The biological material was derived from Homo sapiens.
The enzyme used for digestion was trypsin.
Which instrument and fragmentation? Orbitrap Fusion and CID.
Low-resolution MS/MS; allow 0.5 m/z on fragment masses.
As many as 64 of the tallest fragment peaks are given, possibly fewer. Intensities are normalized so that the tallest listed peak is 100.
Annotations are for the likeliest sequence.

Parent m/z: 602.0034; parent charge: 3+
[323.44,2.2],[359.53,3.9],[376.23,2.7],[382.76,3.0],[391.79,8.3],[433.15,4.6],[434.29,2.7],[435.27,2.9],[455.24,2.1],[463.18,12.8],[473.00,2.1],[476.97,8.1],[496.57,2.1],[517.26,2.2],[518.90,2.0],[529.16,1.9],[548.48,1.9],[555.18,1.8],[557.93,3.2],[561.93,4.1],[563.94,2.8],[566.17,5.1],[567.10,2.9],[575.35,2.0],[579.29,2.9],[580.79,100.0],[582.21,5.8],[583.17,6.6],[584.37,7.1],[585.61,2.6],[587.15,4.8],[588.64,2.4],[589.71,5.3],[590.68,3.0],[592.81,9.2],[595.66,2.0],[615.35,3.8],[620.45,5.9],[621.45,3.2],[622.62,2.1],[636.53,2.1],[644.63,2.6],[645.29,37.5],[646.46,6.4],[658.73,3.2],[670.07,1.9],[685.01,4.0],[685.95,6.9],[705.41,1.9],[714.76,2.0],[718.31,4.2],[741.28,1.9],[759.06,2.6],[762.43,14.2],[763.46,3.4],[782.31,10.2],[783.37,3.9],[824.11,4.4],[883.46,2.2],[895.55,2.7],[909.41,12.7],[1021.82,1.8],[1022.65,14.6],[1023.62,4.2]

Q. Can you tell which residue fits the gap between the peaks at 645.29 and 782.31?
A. For a gap of 137.02, the match is histidine (H), with residue mass 137.06.

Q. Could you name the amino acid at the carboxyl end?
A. Arginine (R).

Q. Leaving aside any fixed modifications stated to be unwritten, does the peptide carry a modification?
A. Yes, as follows: a TMT 6/10/11-plex tag on the N-terminus and oxidation on M10.

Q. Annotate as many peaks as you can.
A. 435.27 [y3 +M[Oxidation]IR], 645.29 [y5 +PL], 782.31 [y6 +H], 391.79 [y6^2+], 895.55 [y7 +I], 615.35 [b3 +[TMT6plex]-WAQ], 762.43 [b4 +F], 909.41 [b5 +F], 1022.65 [b6 +I], 580.79 [b7^2+ +H], 646.46 [y5 iso1], 763.46 [b4 iso1], 783.37 [y6 iso1], 1023.62 [b6 iso1]

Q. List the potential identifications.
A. [TMT6plex]-WAQFFIHPLM[Oxidation]IR - confident, 99%

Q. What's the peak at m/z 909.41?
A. Ion: b5. m/z: 909.41. Corresponds to the first 5 residues (WAQFF), charge 1+.

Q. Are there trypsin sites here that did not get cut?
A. Missed cleavages: none.

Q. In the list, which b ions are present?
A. b3, b4, b5, b6 and b7.